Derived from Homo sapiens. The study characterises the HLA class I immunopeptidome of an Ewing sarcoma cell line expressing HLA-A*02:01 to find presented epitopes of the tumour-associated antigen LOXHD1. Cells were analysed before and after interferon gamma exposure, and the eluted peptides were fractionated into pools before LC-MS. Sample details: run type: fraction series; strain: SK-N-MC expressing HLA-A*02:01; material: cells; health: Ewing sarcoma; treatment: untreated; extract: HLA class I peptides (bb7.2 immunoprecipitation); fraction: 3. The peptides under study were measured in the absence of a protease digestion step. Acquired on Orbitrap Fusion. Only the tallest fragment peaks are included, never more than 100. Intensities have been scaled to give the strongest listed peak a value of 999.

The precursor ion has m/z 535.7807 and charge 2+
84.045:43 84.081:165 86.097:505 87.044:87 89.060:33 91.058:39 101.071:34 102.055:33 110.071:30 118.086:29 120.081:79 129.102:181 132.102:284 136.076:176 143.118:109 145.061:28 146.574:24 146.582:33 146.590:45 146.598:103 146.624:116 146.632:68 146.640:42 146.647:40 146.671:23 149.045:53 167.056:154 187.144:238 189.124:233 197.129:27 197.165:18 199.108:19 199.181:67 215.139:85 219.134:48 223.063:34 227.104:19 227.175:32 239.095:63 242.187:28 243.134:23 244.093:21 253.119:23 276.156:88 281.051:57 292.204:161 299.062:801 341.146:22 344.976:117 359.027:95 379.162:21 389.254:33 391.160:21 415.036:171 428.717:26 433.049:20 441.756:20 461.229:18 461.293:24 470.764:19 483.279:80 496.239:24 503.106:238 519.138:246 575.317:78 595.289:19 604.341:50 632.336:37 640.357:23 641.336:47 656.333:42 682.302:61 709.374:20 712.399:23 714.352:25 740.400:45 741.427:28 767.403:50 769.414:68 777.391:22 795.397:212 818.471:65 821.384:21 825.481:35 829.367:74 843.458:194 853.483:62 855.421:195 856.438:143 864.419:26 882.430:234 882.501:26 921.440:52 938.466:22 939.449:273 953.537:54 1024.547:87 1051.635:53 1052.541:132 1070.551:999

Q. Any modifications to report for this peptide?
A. No, nothing to report.

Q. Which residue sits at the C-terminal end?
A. Leucine or isoleucine, written L/I.

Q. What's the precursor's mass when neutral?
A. Applying (m/z − 1.00728) × 2 yields 1069.547 Da.

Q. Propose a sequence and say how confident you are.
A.
  KLFGEGYSGL | 0.99

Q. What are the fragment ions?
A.
1070.551: precursor
86.097: imm L/I
132.102: y1
939.449: b9
882.430: b8
189.124: y2
795.397: b7
136.076: imm Y
84.081: imm K-NH3
276.156: y3
120.081: imm F
575.317: b5
829.367: y8
682.302: y7
921.440: b9-H2O
767.403: a7
604.341: a6
84.045: imm E-H2O
632.336: b6
389.254: b3
102.055: imm E
242.187: b2
864.419: b8-H2O
496.239: y5
777.391: b7-H2O
244.093: internal GEG
391.160: internal FGEG
461.229: b9-H2O++

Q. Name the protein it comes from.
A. Amyloid protein-binding protein 2 (APPBP2, Q92624), residues 504 to 513.

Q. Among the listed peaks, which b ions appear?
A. b2, b3, b5, b6, b7, b8 and b9.

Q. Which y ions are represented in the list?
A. y1, y2, y3, y5, y7 and y8.